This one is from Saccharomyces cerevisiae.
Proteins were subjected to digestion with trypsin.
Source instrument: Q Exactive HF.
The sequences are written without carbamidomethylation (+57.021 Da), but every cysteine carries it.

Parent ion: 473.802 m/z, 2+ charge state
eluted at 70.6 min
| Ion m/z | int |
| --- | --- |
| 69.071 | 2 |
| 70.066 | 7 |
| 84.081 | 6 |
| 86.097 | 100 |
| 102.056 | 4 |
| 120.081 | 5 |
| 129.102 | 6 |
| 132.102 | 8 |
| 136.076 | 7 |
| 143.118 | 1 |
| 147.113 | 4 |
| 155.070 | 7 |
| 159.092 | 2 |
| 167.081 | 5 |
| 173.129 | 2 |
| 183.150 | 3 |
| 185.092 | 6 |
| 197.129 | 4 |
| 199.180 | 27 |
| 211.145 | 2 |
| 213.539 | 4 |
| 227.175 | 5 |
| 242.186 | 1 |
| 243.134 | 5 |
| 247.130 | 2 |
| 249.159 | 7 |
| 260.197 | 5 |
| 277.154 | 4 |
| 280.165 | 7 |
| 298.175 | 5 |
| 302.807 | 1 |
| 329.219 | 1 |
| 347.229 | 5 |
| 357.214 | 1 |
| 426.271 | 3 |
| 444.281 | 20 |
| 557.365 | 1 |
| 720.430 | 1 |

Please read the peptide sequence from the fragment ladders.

Precursor neutral mass is 945.589 Da (m/z 473.802, charge state 2+).

y series, read from the C-terminus, starting from water plus a proton (19.018):
y1 147.113: +128.095 = K
y2 260.197: +113.084 = L/I
y3 347.229: +87.032 = S
y4 444.281: +97.052 = P
y5 557.365: +113.084 = L/I
y6 720.430: +163.065 = Y
Last y ion to whole peptide (MH+): 226.17 = perhaps L/I + L/I

Together the steps give <gap 226.17>YLPSLK, with each open stretch written as its mass. Each L may be isoleucine.

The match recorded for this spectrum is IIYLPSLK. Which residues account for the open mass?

Gap 226.17 -> II (226.168)
Whole peptide: calculated 945.590 Da, measured 945.589.

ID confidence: 0.99
Explained peaks:
mz,ion
70.066,immonium P
84.081,immonium K-NH3
86.097,immonium L/I
129.102,y1-H2O
136.076,immonium Y
147.113,y1
167.081,internal PS-H2O
183.150,internal LP-CO
185.092,internal PS
199.180,a2
211.145,internal LP
227.175,b2
242.186,y2-H2O
249.159,internal IY-CO
260.197,y2
277.154,internal IY
280.165,internal LPS-H2O
298.175,internal LPS
329.219,y3-H2O
347.229,y3
426.271,y4-H2O
444.281,y4
557.365,y5
720.430,y6